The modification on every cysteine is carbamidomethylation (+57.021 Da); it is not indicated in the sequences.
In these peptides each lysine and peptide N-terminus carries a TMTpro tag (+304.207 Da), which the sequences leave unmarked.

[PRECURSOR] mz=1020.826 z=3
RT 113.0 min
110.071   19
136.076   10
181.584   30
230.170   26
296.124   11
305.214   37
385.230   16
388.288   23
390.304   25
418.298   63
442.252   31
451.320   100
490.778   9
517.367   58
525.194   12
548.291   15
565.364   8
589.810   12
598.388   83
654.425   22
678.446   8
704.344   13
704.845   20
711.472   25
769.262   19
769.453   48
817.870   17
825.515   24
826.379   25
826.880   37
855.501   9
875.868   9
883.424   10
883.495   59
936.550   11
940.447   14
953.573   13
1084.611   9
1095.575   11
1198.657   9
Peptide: IVHDNPDT[+79.9663]NDEDINMQNLFK (prob. 99%)
Chemical formula: C116[13C]14H205N30[15N]4O46PS | Share of listed intensity explained: 80% | Cleavages seen: 14 of 19 | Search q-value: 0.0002 | Organism: Plasmodium falciparum | Observed mass: 3059.456 Da | Order not fixed by the main ion series: T8-I13
What each peak is: Imm-H = 110.071; intact tag = 305.214; b4++ = 385.230; a1 = 390.304; b1 = 418.298; b5++ = 442.252; y1 = 451.320; b6++ = 490.778; b2 = 517.367; b7++ = 548.291; b8-H3PO4++ = 589.810; y2 = 598.388; b3 = 654.425; b10-H3PO4++ = 704.344; b10-H3PO4++ 13C = 704.845; y3 = 711.472; b4 = 769.453; y4 = 825.515; b12-H3PO4++ = 826.379; b12-H3PO4++ 13C = 826.880; a5 = 855.501; b5 = 883.495; y5-NH3 = 936.550; y5 = 953.573; y6 = 1084.611; b7 = 1095.575; y7 = 1198.657

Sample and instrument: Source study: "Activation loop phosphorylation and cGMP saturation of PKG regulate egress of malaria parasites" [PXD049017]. Sample: Plasmodium falciparum 3D7. Proteins were proteolysed with trypsin. Instrument: Orbitrap Eclipse (fragmentation by HCD).